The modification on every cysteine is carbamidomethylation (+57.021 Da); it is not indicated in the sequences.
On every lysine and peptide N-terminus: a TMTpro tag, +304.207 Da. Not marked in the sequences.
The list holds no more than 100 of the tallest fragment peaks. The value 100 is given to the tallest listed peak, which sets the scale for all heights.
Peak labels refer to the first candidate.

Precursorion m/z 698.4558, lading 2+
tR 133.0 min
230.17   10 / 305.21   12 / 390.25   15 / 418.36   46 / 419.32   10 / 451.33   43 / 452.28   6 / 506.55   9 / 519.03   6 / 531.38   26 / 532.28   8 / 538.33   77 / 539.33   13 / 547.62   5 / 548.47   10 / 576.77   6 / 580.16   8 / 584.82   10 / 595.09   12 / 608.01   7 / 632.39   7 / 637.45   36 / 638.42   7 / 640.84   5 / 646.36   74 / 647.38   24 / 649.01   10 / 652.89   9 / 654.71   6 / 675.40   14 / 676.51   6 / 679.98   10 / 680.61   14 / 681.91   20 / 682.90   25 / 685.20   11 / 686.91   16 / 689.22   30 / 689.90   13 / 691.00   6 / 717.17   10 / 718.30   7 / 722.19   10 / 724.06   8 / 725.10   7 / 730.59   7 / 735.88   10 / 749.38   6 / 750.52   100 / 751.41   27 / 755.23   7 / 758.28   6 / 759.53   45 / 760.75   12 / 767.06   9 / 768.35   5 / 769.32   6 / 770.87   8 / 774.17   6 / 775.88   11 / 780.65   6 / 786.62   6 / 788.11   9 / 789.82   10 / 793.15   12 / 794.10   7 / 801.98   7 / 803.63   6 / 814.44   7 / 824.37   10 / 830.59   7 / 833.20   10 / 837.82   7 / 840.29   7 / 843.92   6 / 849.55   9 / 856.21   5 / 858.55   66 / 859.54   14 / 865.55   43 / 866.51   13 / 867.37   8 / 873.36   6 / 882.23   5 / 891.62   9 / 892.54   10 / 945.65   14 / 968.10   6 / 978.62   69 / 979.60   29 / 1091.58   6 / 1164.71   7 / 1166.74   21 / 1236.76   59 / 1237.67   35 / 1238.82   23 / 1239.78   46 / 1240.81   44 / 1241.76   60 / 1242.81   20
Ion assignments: 451.33 = y(1) +K, 538.33 = y(2) +S, 637.45 = y(3) +V, 750.52 = y(4) +L, 865.55 = y(5) +D, 978.62 = y(6) +I, 418.36 = b(1) +I, 531.38 = b(2) +I, 646.36 = b(3) +D, 759.53 = b(4) +L, 858.55 = b(5) +V, 945.65 = b(6) +S, 390.25 = a(1), 830.59 = a(5), 419.32 = b(1) isotope, 452.28 = y(1) isotope, 532.28 = b(2) isotope, 539.33 = y(2) isotope, 638.42 = y(3) isotope, 647.38 = b(3) isotope, 751.41 = y(4) isotope, 859.54 = b(5) isotope, 866.51 = y(5) isotope, 979.60 = y(6) isotope
What it could be:
* IIDLVSK (high, 99%)
Chemical formula: C52[13C]14H116N10[15N]4O17
Monoisotopic mass: 1394.8994 Da
Precursor mass error: -1.7 ppm
Bond coverage: 6 of 6
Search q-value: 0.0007
Protein: Protein jagged-1 (JAG1, P78504)
Measured neutral mass: 1394.897 Da
Stretches of unproven order: none

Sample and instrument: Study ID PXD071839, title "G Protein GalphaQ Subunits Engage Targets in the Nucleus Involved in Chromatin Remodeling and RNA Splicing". Organism of origin: Homo sapiens. Sample conditions: strain: HEK293A; material: cells; extract: streptavidin pulldown of biotinylated proteins; multiplexed conditions: Galphaq(Q209L)-TurboID, Galphaq(wild type)-TurboID, TurboID-CaaX control. Digestion protease: trypsin. Instrument: Orbitrap Fusion (fragmentation by CID). Fragment tolerance: 0.5 m/z.